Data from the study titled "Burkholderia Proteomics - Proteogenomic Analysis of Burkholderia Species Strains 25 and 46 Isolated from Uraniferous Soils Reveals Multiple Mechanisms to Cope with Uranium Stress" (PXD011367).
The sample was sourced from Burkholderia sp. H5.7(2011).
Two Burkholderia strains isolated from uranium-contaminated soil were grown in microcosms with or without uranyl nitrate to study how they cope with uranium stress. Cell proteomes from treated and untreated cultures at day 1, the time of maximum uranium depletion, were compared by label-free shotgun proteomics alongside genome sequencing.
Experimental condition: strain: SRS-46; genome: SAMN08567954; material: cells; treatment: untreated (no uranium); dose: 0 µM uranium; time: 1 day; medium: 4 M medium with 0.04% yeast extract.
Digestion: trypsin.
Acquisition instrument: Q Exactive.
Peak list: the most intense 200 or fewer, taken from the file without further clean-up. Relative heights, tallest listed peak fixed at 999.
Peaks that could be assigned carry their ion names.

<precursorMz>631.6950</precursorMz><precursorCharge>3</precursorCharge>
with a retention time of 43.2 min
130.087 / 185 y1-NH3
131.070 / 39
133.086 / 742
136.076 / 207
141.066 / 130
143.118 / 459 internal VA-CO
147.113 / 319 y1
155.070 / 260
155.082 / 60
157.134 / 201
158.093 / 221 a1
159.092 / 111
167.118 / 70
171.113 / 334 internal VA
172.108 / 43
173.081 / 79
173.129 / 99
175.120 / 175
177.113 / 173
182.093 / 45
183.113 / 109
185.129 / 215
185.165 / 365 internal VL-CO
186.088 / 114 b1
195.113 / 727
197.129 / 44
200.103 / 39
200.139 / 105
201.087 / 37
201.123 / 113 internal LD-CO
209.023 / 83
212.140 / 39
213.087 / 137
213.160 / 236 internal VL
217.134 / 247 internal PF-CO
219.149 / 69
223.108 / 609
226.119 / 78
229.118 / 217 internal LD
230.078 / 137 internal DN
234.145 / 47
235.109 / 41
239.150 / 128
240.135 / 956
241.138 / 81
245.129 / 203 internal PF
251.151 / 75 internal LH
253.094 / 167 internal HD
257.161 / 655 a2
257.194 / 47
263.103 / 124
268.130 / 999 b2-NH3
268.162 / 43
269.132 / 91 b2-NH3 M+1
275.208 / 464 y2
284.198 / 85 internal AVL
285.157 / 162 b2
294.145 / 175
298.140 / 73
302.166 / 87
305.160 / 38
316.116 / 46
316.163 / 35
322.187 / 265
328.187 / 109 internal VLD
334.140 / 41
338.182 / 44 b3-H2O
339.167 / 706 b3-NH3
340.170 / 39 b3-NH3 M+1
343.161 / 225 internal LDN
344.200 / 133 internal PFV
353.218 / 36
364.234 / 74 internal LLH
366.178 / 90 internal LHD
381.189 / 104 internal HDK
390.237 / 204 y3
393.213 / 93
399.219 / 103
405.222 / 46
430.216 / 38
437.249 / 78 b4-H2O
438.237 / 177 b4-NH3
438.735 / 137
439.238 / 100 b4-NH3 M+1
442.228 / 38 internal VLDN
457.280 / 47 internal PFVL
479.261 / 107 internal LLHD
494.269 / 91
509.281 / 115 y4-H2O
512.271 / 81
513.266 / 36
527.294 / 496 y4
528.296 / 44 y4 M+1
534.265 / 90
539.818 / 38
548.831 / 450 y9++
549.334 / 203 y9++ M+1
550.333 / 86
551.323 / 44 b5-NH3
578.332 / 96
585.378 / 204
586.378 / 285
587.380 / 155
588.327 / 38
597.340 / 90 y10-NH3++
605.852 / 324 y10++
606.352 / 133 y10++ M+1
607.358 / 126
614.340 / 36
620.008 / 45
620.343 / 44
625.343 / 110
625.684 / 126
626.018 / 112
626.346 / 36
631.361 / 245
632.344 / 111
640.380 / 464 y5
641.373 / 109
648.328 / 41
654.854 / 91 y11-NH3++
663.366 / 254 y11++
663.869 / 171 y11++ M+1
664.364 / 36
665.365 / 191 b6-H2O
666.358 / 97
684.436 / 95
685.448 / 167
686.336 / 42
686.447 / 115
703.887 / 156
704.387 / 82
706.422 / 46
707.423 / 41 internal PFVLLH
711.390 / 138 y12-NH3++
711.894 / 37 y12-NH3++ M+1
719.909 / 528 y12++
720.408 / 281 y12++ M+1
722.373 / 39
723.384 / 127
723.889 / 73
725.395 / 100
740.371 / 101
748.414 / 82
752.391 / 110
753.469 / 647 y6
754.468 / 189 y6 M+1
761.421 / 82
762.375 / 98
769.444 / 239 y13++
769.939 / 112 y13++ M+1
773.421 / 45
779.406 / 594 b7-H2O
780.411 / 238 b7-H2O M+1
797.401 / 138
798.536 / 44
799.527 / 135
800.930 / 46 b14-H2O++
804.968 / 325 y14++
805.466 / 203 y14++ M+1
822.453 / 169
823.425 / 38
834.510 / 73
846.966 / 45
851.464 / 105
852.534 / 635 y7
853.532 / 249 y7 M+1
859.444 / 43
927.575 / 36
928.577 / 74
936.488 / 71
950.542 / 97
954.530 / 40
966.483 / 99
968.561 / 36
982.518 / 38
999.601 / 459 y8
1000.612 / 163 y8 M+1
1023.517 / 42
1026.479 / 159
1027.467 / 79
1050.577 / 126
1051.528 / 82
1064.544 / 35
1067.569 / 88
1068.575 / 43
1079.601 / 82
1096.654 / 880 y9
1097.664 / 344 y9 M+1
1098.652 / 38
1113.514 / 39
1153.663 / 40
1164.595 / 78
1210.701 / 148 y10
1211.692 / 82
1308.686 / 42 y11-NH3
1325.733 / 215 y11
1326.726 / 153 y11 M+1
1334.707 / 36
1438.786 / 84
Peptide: (+57.02)-QVAVLDNPFVLLHDKK
Probability: 0.60
Also possible: something else [0.40]